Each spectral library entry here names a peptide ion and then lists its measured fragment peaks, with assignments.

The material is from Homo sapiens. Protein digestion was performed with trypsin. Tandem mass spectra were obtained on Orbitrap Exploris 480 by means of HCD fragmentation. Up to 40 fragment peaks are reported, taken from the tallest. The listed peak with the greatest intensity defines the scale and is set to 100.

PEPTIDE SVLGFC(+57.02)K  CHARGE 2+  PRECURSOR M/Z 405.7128
120.081 29 immonium F
120.090 4
129.103 11 y1-H2O
130.087 6 y1-NH3
133.044 11 immonium C(cam)
136.077 12
147.113 11 y1
159.113 100 a2
175.119 10
187.109 18 b2
226.695 15
258.147 4
262.152 4
266.264 4
289.136 7 y2-H2O
307.145 31 y2
335.210 5
365.131 5 int(GFC(+57.02))
426.800 4
454.215 9 y3
486.272 4 b5-H2O
511.234 38 y4
624.319 42 y5
661.923 5
697.953 4
718.441 8
770.303 4
824.691 5
Confidence: 0.99

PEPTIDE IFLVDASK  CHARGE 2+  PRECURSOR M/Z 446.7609
120.070 4
120.081 74 immonium F
129.103 9 y1-H2O
130.087 2 y1-NH3
136.076 3
147.113 9 y1
159.077 3 int(AS)
185.165 12 int(LV-CO)
187.073 2 int(DA)
213.161 8 int(LV)
215.103 3 int(VD)
216.135 5 y2-H2O
226.685 7
233.166 96 a2
234.146 26 y2
261.161 44 b2
274.105 5 int(DAS)
286.142 6 int(VDA)
287.175 2 y3-H2O
305.183 29 y3
328.188 17 int(LVD)
338.079 2
362.004 2
374.248 2 b3
399.227 6 int(LVDA)
402.197 3 y4-H2O
420.211 39 y4
468.243 3
475.257 4 int(FLVD)
486.259 4
501.270 4 y5-H2O
519.279 43 y5
519.698 2
614.353 5 y6-H2O
632.364 100 y6
678.400 4
679.402 8
680.393 3
761.412 4
779.434 56 y7
Confidence: 0.99

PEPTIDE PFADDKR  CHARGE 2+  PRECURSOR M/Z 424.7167
120.082 28 immonium F
129.103 11
136.075 9
147.114 7
158.094 9 y1-NH3
175.119 43 y1
199.181 53
217.134 70 a2
226.697 38
227.177 12
245.130 21 b2
268.778 7
303.216 100 y2
376.194 13 y6++
393.226 13
418.244 18 y3
431.020 7
438.409 6
522.266 36
533.273 16 y4
546.224 9 b5
604.307 58 y5
621.336 72
697.932 8
734.423 17
751.374 80 y6
Confidence: 0.99

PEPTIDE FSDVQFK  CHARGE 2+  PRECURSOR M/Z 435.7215
120.081 100 immonium F
129.103 6 y1-H2O
130.087 3 y1-NH3
136.077 7
147.114 4 y1
159.113 2
162.092 6
167.712 1
175.120 4
187.109 3 int(DV-CO)
200.147 2
203.067 2 int(SD)
207.114 14 a2
215.103 4 int(DV)
226.688 3
228.107 2
228.135 5 int(VQ)
235.110 4 b2
276.174 2 y2-H2O
294.183 15 y2
302.137 5 int(SDV)
319.164 2
343.164 4 int(DVQ)
350.136 2 b3
404.235 4 y3-H2O
405.218 5 y3-NH3
422.239 5 y3
430.196 3 int(SDVQ)
521.311 7 y4
636.340 9 y5
637.336 3
723.371 22 y6
Confidence: 0.99